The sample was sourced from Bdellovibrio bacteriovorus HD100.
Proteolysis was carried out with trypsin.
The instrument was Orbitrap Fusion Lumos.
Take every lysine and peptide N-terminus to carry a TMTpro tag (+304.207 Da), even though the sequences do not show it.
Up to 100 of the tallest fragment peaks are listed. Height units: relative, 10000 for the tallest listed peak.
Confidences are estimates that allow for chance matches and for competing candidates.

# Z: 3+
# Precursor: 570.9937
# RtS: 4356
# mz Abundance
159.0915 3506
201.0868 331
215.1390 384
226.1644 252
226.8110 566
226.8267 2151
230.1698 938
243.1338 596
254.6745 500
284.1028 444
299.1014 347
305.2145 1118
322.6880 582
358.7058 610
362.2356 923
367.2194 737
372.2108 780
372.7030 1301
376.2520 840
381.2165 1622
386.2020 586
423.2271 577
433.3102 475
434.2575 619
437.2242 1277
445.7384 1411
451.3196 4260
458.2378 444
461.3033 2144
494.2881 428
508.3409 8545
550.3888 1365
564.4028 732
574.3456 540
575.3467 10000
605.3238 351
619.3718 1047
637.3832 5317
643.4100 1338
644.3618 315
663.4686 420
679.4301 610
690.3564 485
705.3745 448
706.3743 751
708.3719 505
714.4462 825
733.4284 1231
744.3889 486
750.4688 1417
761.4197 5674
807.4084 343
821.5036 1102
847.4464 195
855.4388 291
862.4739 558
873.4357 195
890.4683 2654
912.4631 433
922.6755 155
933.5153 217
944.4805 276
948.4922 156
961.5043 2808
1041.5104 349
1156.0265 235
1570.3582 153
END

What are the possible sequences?
1) GVNWEALEGK: 0.99

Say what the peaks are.
y1+: 451.3196
y1++: 226.1644
y2+: 508.3409
y2++: 254.6745
y3+: 637.3832
y4+: 750.4688
y5+: 821.5036
b1+: 362.2356
b2+: 461.3033
b3+: 575.3467
b4+: 761.4197
b5+: 890.4683
b6+: 961.5043
y3-H2O+: 619.3718
y6-NH3+: 933.5153
b5-NH3+: 873.4357
b6-NH3+: 944.4805
a2+: 433.3102
a4+: 733.4284
a5+: 862.4739
int. EA: 201.0868
int. LE-CO: 215.1390
int. LE: 243.1338
imm(W): 159.0915
whole tag: 305.2145

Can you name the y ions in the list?
y1, y2, y3, y4 and y5.

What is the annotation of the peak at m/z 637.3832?
The peak at m/z 637.3832 belongs to y3+, i.e. the last 3 residues (EGK), charge 1+.